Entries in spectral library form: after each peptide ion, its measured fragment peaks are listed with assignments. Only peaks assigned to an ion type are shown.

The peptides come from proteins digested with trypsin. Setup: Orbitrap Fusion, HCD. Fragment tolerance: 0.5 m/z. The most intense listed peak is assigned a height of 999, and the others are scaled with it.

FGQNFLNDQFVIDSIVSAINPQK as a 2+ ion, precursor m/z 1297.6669
333.21	173	b3
372.26	860	y3
373.22	262	y3 13C
447.23	199	b4
468.27	156	y4-H2O
469.26	202	y4-NH3
486.30	999	y4
487.29	177	y4 13C
577.32	210	b5-NH3 or y11-H2O++
594.31	317	b5
599.34	344	y5
600.33	135	y5 13C
670.43	201	y6
689.37	144	b6-H2O
690.38	239	b6-NH3
707.41	171	b6
739.46	196	y7-H2O
757.51	625	y7
758.48	318	y7 13C
804.40	151	b7-NH3
856.50	375	y8
857.48	241	y8 13C
919.50	165	b8-NH3
936.51	198	b8
969.69	147	y9
1056.63	373	y10
1057.62	230	y10 13C
1171.71	325	y11
1172.69	180	y11 13C
Confidence in the match: 99%